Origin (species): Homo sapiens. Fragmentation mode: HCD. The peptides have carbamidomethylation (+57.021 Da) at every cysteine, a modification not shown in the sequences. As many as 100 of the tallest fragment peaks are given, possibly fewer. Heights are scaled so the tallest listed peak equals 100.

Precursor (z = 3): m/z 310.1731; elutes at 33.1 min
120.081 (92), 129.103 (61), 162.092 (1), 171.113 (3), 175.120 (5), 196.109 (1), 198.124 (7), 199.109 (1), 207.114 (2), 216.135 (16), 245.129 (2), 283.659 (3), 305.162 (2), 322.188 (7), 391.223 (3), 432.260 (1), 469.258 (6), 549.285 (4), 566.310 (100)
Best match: FSKPFFR (99%)
Modified residues: none | Chemical formula: C47H65N11O9 | Theoretical neutral mass: 927.4967 Da | Precursor mass error: +0.9 ppm | Cleavages seen: 5 of 6 | Protein: Chondroitin sulfate synthase 3 (CHSY3, Q70JA7) | Location: 567-573 | Observed mass: 927.497 Da
Matched peaks:
m/z 175.120: y1
m/z 322.188: y2
m/z 469.258: y3
m/z 566.310: y4
m/z 283.659: y4(2+)
m/z 391.223: y6(2+)
m/z 305.162: y2-17
m/z 549.285: y4-17
m/z 207.114: a2
m/z 198.124: int(SK-18)
m/z 216.135: int(SK)
m/z 245.129: int(PF)
m/z 120.081: imm(F)